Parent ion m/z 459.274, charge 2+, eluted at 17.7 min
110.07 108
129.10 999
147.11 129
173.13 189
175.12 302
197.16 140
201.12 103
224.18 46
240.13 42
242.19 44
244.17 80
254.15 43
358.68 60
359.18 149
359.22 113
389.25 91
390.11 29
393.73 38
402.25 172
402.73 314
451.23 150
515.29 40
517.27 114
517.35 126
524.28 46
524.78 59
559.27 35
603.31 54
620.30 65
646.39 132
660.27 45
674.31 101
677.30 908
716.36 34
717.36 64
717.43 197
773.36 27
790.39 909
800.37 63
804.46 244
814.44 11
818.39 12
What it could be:
#1 LSAEKLTR	near certain
Modified residues: none
Molecular formula: C39H72N12O13
Calculated monoisotopic mass: 916.5342 Da
Protein match: Protein transport protein Sec24B (SEC24B, O95487)
Residues: 1148-1155
Order not fixed by the main ion series: L6-T7
Labelled peaks:
402.73,y(7)++
175.12,y(1)
804.46,y(7)
717.43,y(6)
173.13,a(2)
646.39,y(5)
517.35,y(4)
359.22,y(6)++
201.12,b(2)
389.25,y(3)
244.17,a(3)
254.15,b(3)-H2O
393.73,y(7)-H2O++

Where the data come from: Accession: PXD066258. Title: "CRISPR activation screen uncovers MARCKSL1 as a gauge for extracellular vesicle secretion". Sample organism: Homo sapiens. The protease used was trypsin. How were the ions fragmented? By HCD.